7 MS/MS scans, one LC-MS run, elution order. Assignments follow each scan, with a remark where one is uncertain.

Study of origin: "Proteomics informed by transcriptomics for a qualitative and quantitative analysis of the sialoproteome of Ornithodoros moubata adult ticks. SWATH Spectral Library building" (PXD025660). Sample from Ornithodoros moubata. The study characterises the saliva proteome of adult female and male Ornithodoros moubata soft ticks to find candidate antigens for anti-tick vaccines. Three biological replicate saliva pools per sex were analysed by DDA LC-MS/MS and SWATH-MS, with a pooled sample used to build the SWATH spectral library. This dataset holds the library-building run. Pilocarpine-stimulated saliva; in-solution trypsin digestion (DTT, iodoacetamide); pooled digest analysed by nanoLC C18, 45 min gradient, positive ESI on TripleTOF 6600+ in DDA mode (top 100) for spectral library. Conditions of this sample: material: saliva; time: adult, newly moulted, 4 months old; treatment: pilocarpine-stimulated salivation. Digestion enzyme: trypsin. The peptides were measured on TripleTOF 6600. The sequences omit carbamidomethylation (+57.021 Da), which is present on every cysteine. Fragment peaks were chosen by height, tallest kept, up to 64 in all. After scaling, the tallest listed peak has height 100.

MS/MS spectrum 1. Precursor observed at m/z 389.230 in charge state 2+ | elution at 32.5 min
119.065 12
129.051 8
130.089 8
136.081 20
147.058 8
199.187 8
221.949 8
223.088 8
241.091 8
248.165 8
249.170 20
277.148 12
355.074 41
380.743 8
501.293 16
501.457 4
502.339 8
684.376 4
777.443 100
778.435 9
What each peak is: no ion series assigned
Putative peptide: unidentified

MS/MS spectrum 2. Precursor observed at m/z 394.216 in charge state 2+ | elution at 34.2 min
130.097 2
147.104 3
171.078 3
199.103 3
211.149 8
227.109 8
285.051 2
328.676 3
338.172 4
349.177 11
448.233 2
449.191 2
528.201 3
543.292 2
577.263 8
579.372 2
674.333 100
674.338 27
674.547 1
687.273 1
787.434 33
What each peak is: 211.149: b2+, 328.676: y6-H2O++, 349.177: y3+, 448.233: y4+, 577.263: y5+, 674.333: y6+
Putative peptide: IPEVSDK (likely, 75%); alternatively none of these (long shot, 25%)

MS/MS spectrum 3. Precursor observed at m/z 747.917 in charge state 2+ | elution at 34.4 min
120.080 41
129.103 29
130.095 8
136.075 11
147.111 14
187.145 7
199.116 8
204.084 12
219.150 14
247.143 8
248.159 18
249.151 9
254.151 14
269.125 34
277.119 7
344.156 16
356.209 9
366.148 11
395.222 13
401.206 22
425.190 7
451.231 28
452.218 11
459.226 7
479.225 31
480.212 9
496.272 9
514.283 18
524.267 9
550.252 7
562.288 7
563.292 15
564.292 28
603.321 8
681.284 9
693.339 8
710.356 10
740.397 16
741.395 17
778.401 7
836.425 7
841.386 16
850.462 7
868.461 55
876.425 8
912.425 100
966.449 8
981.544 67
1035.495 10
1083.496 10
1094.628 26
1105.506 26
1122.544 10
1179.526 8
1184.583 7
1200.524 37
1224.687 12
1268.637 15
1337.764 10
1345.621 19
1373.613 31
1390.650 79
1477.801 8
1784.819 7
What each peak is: no ion series assigned
Putative peptide: unidentified

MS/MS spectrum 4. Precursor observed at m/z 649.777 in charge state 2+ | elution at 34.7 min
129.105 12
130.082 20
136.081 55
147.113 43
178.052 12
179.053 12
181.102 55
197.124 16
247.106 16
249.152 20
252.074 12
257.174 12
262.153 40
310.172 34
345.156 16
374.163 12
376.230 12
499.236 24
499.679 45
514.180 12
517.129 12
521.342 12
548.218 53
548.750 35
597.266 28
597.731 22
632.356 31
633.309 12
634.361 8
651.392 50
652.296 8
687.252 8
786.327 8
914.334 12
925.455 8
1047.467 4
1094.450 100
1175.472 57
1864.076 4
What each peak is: no ion series assigned
Putative peptide: unassigned

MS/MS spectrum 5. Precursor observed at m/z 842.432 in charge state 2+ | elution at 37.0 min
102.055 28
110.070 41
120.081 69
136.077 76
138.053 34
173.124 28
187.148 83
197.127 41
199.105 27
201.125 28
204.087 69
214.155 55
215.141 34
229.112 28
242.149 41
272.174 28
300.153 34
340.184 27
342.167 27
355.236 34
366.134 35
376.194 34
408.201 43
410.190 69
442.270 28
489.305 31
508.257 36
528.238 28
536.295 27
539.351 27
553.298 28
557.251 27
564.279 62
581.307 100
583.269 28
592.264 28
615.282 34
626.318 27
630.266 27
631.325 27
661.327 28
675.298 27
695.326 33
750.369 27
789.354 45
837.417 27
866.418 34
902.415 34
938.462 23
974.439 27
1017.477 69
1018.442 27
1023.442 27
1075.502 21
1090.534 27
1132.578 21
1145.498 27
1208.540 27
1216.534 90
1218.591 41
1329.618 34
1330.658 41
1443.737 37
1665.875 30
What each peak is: 102.055: imm. E, 214.155: a2+, 242.149: b2+, 340.184: int. LPE, 355.236: b3+, 539.351: b5+, 902.415: y7+, 1145.498: y9+, 1216.534: y10+, 1329.618: y11+
Putative peptide: QILLAQDLPEDWDK (very likely, 95%)
Explained intensity: 17%

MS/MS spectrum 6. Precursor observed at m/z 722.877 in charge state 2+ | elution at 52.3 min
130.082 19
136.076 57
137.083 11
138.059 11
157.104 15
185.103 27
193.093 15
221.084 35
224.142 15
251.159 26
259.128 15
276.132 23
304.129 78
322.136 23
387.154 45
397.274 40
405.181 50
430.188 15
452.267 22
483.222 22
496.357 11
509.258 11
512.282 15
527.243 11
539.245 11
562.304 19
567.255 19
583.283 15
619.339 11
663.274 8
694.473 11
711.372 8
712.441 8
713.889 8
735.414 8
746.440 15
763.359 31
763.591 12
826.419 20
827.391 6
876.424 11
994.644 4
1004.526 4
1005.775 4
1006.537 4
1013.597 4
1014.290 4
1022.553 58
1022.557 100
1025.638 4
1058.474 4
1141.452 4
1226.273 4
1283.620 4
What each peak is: no ion series assigned
Putative peptide: unassigned

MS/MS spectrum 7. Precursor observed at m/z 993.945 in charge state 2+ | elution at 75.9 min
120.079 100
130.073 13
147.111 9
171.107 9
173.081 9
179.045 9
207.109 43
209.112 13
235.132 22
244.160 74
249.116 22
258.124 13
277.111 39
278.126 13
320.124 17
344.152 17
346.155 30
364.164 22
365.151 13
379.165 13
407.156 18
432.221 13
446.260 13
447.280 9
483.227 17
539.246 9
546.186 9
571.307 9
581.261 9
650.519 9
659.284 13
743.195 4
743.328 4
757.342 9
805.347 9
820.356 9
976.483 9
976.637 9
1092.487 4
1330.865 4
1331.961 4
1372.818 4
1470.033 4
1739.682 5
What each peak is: no ion series assigned
Putative peptide: none found